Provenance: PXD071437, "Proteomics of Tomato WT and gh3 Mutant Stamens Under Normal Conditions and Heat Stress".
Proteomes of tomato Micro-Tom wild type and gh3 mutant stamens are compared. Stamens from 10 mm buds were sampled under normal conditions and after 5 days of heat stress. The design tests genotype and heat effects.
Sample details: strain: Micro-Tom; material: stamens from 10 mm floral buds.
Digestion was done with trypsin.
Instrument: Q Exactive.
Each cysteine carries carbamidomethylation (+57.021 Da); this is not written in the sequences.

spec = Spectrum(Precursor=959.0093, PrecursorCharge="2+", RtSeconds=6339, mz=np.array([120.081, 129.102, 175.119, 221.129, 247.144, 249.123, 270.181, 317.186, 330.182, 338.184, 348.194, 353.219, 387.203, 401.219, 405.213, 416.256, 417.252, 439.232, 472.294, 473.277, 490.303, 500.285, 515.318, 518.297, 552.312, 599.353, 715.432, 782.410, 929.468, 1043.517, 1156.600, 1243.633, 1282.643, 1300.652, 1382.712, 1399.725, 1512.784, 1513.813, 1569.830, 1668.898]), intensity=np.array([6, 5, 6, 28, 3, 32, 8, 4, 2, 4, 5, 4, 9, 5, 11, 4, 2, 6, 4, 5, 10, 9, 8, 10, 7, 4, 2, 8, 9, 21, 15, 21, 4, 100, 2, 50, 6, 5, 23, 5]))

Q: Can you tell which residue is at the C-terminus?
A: Arginine, written R.

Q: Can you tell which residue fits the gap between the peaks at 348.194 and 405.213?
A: The peaks are 57.019 apart, matching glycine (G) with residue mass 57.021.

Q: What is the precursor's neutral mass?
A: 1916.004 Da [(m/z − 1.00728) × 2].

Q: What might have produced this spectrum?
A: TFVGLVGSLNFTELTYR, 0.99

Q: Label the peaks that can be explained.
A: Imm-F (120.081), y1+ (175.119), a2+ (221.129), int. FV (247.144), b2+ (249.123), int. VGL (270.181), b3-H2O+ (330.182), y2+ (338.184), b3+ (348.194), b4-H2O+ (387.203), b4+ (405.213), int. FVGL (417.252), y3+ (439.232), a5+ (490.303), b5-H2O+ (500.285), b5+ (518.297), y4+ (552.312), b6-H2O+ (599.353), y6+ (782.410), y7+ (929.468), y8+ (1043.517), y9+ (1156.600), y10+ (1243.633), y11-H2O+ (1282.643), y11+ (1300.652), y12-NH3+ (1382.712), y12+ (1399.725), y14+ (1569.830), y15+ (1668.898)

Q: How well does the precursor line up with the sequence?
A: We calculate m/z 959.0095, so the error is -0.2 ppm.

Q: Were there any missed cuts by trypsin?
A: There are none.